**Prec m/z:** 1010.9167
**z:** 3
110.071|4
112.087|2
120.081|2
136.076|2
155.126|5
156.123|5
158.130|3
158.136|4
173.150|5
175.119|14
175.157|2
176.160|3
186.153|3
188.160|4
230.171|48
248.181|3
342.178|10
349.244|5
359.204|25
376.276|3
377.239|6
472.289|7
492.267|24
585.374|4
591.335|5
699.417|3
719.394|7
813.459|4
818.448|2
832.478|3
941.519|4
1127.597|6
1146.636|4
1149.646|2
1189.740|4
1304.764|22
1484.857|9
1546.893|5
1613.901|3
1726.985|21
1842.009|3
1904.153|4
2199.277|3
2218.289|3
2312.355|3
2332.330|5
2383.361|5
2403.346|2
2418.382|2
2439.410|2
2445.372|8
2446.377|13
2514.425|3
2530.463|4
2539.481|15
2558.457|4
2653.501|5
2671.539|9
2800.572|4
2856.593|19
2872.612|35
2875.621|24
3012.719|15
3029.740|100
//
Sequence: [TMT6plex]-FDVQLK[TMT6plex]DLEK[TMT6plex]WQNNLLPSR
P(correct): 0.99
Could also be: none
PTMs: a TMT 6/10/11-plex tag on the N-terminus, a TMT 6/10/11-plex tag on K6 and a TMT 6/10/11-plex tag on K10; Intensity explained: 50%; Backbone bonds with an ion: 17 of 18; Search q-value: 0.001; Protein's organism: Homo sapiens; Observed mass: 3029.728 Da
Peak annotations: y1 175.119; y3 359.204; y4 472.289; y5 585.374; y6 699.417; y7 813.459; y8 941.519; y9 1127.597; y10 1484.857; y11 1613.901; y12 1726.985; y13 1842.009; y14 2199.277; y15 2312.355; y17 2539.481; b1 377.239; b2 492.267; b3 591.335; b4 719.394; b5 832.478; b6 1189.740; b7 1304.764; b9 1546.893; b10 1904.153; b12 2218.289; b13 2332.330; b14 2446.377; y3-NH3 342.178; a1 349.244; a14 2418.382; Imm-R-NH3 112.087; Imm-F 120.081; cleaved tag 230.171

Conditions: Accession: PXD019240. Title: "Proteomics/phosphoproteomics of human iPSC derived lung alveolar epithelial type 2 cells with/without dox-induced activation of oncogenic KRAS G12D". The sample was prepared from Homo sapiens. Sample details: strain: iPSC line with NKX2-1 GFP and SFTPC tdTomato reporters; material: iPSC-derived alveolar epithelial type 2 cells; genotype: doxycycline-inducible KRAS G12D in AAVS1; extract: whole proteome; tmt mix: doxycycline vs vehicle. Digestion enzyme: trypsin. Which instrument? Q Exactive HF-X. Note that fragments of known charge are reported as if singly charged.